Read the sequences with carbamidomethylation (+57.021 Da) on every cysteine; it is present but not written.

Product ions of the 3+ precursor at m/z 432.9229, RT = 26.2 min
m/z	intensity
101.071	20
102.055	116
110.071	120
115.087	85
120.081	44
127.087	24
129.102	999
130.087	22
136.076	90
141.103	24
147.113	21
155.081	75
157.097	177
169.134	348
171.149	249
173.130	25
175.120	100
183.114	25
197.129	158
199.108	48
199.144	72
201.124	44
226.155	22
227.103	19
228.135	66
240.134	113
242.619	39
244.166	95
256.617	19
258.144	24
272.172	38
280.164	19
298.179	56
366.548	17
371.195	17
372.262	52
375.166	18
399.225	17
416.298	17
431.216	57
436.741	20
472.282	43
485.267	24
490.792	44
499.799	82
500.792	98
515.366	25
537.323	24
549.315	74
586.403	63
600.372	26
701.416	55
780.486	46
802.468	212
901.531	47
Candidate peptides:
* GVAAPVTTVEKPK [high]
Mods: none
Mass error: +1.5 ppm
Backbone bonds with an ion: 10 of 12
Organism: Toxoplasma gondii
Observed mass: 1295.747 Da
Peak identities: y1 = 147.113, y2 = 244.166, y3 = 372.262, y5 = 600.372, y6 = 701.416, y7 = 802.468, y8 = 901.531, y9^2+ = 499.799, b2 = 157.097, b3 = 228.135, y1-17 = 130.087, y2-18 = 226.155, y9-18^2+ = 490.792, a2 = 129.102, internal PV-28 = 169.134, internal VT-28 = 173.130, internal VT-18 = 183.114, internal PV = 197.129, internal VT = 201.124, internal AAP = 240.134, internal EK = 258.144, internal PVT-18 = 280.164, internal PVT = 298.179, internal PVTT = 399.225, internal TTVE = 431.216, immonium E = 102.055
Probable co-eluting peptide: VVPGYGHAVLRK (3+, m/z 432.59): b2 = 199.144, y3 = 416.298, y4 = 515.366, y5 = 586.403, y7 = 780.486

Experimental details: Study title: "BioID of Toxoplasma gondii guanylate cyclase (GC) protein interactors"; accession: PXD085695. Taxon: Toxoplasma gondii RH. Sample conditions: strain: RH; material: tachyzoites (purified from human foreskin fibroblasts); treatment: biotin 160 µM; time: 18 h; medium: D10 medium on human foreskin fibroblasts; extract: streptavidin pull-down of biotinylated proteins, on-bead trypsin digest. Digestion was done with trypsin. Tandem mass spectra were obtained on Q Exactive.